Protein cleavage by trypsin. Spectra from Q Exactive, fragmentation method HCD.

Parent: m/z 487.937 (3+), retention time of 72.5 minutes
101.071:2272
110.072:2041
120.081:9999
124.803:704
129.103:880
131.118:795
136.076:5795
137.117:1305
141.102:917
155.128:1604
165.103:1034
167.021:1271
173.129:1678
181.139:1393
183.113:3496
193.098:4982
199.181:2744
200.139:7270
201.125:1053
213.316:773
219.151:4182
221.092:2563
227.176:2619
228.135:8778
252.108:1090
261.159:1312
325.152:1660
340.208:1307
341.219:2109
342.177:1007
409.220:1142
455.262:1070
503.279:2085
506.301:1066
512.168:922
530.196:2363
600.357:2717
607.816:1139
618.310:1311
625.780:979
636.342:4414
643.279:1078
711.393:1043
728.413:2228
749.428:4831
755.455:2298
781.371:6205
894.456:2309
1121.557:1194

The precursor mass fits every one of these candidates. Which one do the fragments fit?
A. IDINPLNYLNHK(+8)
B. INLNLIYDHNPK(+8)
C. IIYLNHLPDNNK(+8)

Answer: B

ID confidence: almost certain
Peaks accounted for: 110.072 -> Imm-H; 136.076 -> Imm-Y; 137.117 -> y1-H2O; 155.128 -> y1; 200.139 -> a2; 228.135 -> b2; 341.219 -> b3; 342.177 -> internal NLN; 455.262 -> b4; 503.279 -> y4; 530.196 -> internal YDHN; 618.310 -> y5; 781.371 -> y6; 894.456 -> y7